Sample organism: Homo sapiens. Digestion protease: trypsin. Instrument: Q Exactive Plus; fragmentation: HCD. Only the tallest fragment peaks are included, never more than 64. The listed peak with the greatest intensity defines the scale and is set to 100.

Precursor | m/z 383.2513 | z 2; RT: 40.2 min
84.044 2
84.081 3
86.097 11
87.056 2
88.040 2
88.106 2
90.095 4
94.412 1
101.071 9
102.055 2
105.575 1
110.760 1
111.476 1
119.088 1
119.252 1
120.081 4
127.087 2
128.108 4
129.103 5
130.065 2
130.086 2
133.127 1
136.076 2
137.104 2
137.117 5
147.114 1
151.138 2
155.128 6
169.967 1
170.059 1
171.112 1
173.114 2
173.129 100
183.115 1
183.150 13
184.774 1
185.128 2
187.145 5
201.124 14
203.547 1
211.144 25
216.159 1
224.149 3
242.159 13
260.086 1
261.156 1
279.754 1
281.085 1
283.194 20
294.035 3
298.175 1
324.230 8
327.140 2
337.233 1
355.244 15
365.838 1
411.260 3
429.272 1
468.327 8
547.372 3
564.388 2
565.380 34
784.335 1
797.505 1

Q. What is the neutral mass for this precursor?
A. The calculation (m/z − 1.00728) × 2 returns 764.488 Da.

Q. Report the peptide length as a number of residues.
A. It has 7 residues.

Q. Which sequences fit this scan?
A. TVPLLSK[Label:13C(6)15N(2)]
Probability: 99%

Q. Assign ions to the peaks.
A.
86.097,imm(L/I)
137.117,y1-H2O
155.128,y1
173.129,a2
183.115,b2-H2O
183.150,PL-CO internal
201.124,b2
211.144,PL internal
224.149,y2-H2O
242.159,y2
283.194,y5^2
298.175,b3
324.230,PLL internal
337.233,y3-H2O
355.244,y3
411.260,b4
468.327,y4
547.372,y5-H2O
565.380,y5

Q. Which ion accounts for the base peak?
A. The signal at m/z 173.129 is annotated a2: the first 2 residues (TV), charge 1+, minus CO.

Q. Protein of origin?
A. Rac GTPase-activating protein 1 (RACGAP1, Q9H0H5), residues 405 to 411.

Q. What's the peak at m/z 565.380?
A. The signal at m/z 565.380 is annotated y5: the last 5 residues (PLLSK), charge 1+.

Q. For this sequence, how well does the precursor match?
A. Since the calculated m/z is 383.2516, the error works out to -0.9 ppm.